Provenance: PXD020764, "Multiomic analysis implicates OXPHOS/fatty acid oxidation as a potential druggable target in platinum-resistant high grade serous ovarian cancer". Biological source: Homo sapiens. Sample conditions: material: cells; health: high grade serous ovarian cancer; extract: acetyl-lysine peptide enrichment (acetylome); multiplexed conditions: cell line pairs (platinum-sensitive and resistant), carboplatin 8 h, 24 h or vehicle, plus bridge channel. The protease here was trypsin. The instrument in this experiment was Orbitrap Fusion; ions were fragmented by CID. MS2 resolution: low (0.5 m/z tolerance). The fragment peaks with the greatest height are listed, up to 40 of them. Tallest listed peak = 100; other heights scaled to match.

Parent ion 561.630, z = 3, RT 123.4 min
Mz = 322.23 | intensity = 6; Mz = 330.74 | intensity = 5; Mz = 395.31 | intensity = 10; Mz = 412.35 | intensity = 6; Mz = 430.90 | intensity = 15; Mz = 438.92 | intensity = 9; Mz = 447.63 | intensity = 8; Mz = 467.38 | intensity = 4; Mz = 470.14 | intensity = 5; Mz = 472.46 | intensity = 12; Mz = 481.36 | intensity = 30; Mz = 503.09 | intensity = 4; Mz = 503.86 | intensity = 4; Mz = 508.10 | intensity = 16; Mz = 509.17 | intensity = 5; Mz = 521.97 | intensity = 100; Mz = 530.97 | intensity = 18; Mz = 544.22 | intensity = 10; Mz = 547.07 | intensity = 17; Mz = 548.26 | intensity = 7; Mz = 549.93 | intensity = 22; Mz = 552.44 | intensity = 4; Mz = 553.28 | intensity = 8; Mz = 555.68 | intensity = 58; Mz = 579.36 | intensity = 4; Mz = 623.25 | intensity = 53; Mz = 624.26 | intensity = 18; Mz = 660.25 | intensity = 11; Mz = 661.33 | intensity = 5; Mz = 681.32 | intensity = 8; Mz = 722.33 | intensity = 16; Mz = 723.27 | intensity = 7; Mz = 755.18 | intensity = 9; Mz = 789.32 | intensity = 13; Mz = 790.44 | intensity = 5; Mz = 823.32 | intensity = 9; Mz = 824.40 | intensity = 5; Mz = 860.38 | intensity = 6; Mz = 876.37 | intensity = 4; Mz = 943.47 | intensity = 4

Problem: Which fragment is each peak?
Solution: 322.23 (y2 +FR) | 508.10 (y3 +W) | 623.25 (y4 +D) | 722.33 (y5 +V) | 823.32 (y6 +T) | 412.35 (y6^2) | 447.63 (y7^2 +A) | 547.07 (b3 +(tmt)-PGY) | 660.25 (b4 +L) | 789.32 (b5 +E) | 395.31 (b5^2) | 860.38 (b6 +A) | 430.90 (b6^2) | 481.36 (b7^2 +T) | 530.97 (b8^2 +V) | 681.32 (b10^2 +DW) | 755.18 (b11^2 +F) | 876.37 (y7-H2O) | 943.47 (b7-H2O) | 472.46 (b7-H2O^2) | 521.97 (b8-H2O^2) | 579.36 (b9-H2O^2) | 555.68 (p-H2O^3) | 509.17 (y3 13C) | 548.26 (b3 13C) | 624.26 (y4 13C) | 661.33 (b4 13C) | 723.27 (y5 13C) | 790.44 (b5 13C) | 824.40 (y6 13C)

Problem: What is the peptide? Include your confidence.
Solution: (tmt)-PGYLEATVDWFR (high)

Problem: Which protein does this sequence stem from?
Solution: Inorganic pyrophosphatase (PPA1, Q15181), residues 180 to 191.